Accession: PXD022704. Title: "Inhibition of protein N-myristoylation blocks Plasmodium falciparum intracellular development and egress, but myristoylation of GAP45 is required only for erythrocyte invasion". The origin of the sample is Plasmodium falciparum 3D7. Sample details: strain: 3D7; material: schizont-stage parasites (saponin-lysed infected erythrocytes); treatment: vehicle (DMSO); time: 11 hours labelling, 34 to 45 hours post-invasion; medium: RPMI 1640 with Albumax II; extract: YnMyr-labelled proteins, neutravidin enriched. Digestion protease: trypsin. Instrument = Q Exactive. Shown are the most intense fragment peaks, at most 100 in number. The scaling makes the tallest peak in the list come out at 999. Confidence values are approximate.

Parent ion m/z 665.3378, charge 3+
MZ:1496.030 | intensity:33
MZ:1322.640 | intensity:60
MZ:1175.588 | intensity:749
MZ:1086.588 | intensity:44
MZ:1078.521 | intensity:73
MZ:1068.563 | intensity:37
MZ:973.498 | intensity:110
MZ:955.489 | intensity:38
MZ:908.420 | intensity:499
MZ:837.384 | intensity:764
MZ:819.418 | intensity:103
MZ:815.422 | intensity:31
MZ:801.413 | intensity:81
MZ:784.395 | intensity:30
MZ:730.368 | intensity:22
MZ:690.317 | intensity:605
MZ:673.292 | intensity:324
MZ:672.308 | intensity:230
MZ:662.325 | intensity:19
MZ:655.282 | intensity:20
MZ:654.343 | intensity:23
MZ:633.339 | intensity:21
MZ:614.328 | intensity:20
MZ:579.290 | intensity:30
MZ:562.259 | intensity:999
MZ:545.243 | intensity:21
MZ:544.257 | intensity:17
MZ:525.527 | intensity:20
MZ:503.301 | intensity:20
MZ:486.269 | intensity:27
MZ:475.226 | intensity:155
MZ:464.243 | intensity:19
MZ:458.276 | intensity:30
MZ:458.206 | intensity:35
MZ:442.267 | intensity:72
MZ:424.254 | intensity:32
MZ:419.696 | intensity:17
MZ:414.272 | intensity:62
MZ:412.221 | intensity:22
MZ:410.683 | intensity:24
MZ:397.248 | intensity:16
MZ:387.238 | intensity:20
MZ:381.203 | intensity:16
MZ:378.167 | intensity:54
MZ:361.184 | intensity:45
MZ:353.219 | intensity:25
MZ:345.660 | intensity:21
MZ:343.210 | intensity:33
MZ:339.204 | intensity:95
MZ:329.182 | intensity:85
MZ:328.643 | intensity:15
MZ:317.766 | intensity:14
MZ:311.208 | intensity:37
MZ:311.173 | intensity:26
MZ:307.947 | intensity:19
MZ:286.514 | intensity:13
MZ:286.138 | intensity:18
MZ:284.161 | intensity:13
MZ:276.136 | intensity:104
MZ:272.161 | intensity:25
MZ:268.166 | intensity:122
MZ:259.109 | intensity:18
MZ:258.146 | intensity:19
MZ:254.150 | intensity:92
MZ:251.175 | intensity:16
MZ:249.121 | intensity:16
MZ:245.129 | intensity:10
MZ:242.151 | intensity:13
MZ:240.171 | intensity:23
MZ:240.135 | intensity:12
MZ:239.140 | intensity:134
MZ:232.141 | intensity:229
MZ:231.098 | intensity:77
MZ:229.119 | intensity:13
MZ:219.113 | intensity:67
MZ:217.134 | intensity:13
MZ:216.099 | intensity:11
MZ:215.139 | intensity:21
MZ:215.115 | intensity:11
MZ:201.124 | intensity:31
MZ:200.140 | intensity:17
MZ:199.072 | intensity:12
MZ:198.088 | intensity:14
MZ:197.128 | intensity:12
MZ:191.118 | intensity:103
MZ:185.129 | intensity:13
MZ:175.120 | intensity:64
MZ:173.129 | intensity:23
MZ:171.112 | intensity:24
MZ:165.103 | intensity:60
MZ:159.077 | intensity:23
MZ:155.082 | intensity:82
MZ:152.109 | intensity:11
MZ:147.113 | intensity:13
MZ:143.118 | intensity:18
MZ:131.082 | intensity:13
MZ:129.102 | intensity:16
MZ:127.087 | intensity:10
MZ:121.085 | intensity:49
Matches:
- ASLGLTEFPGLAFQSNEGR | 0.99
Mods: none
Backbone bonds with an ion: 16 of 18
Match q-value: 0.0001
Species: Plasmodium falciparum
Order not shown by the fragments: A1-S2, T6-E7
Fragment ions:
- 175.120: y1
- 232.141: y2
- 361.184: y3
- 475.226: y4
- 562.259: y5
- 690.317: y6
- 345.660: y6²⁺
- 837.384: y7
- 908.420: y8
- 1078.521: y10
- 1175.588: y11
- 1322.640: y12
- 159.077: b2
- 272.161: b3
- 329.182: b4
- 442.267: b5
- 819.418: b8
- 973.498: b10
- 1086.588: b11
- 215.115: y2-NH3
- 458.206: y4-NH3
- 672.308: y6-H2O
- 673.292: y6-NH3
- 410.683: y7-NH3²⁺
- 579.290: y11-H2O²⁺
- 254.150: b3-H2O
- 311.173: b4-H2O
- 424.254: b5-H2O
- 654.343: b7-H2O
- 801.413: b8-H2O
- 955.489: b10-H2O
- 1068.563: b11-H2O
- 131.082: a2
- 414.272: a5
- 127.087: internal PG-CO
- 143.118: internal LG-CO
- 155.082: internal PG
- 171.112: internal LG
- 173.129: internal SL-CO
- 185.129: internal LA
- 191.118: internal AF-CO
- 197.128: internal LT-H2O
- 198.088: internal QS-H2O
- 201.124: internal SL
- 215.139: internal LT
- 216.099: internal QS
- 217.134: internal FP-CO
- 219.113: internal AF
- 231.098: internal TE
- 240.135: internal SLG-H2O
- 242.151: internal GLA
- 245.129: internal FP
- 258.146: internal SLG
- 268.166: internal PGL
- 276.136: internal FQ
- 339.204: internal PGLA
- 378.167: internal TEF
- 486.269: internal PGLAF
- 614.328: internal PGLAFQ